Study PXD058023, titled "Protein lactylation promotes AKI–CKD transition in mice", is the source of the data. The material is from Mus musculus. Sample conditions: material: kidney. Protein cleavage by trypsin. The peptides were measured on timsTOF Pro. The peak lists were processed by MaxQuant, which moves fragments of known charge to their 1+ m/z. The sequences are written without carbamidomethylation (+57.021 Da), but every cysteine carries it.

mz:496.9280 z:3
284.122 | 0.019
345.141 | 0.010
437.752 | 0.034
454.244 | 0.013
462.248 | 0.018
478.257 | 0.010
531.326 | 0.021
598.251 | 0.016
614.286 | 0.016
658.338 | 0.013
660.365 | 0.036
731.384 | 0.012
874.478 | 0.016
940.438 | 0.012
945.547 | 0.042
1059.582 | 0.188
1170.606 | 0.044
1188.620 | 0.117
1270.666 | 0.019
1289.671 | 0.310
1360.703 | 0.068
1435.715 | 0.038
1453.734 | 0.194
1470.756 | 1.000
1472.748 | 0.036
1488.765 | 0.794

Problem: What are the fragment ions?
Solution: 531.326 = y4; 660.365 = y5; 437.752 = y6++; 945.547 = y7; 1059.582 = y8; 1188.620 = y9; 1289.671 = y10; 1360.703 = y11; 1170.606 = y9-H2O; 284.122 = b3-NH3; 598.251 = b6-NH3; 940.438 = b8-H2O; 1488.765 = prec; 345.141 = TEN internal

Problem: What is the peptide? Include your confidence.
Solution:
* QATENAK(+86.04)EEVKR (confidence 90%)

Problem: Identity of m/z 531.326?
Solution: m/z 531.326 is identified as y4, representing the last 4 residues (EVKR), charge 1+.

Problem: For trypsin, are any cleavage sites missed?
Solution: Number missed: 1, directly after K11.